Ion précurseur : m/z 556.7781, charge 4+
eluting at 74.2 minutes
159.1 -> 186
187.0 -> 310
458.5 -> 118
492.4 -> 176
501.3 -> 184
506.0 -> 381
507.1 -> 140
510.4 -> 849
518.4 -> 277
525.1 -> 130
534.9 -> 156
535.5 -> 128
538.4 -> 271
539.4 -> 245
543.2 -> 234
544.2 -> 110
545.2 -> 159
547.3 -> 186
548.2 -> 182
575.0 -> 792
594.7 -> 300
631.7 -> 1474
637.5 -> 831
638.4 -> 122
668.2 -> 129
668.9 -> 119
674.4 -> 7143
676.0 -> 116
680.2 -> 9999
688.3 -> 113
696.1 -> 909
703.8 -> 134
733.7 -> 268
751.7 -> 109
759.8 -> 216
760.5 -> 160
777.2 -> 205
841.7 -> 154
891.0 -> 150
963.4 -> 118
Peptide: SVQEVYQELIEDMKNDRK
Match probability: 0.99
Mass error: -0.4 ppm
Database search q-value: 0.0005
Peak annotations: 518.4 [y8^2], 575.0 [y9^2 +I], 696.1 [y11^2 +EL], 759.8 [y12^2 +Q], 594.7 [y14^3 +VY], 637.5 [y15^3 +E], 680.2 [y16^3 +Q], 187.0 [b2 +SV], 543.2 [b5 +QEV], 631.7 [y10^2 or y15-18^3], 674.4 [y16-18^3 or y16-17^3], 544.2 [b5 isotope]

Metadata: The biological source of the sample is Bacteroides thetaiotaomicron. Sample conditions: strain: 3731. The peptides result from digestion with trypsin. Instrument: LTQ Orbitrap Classic, CID. The fragment scans are low resolution (about ±0.5 m/z).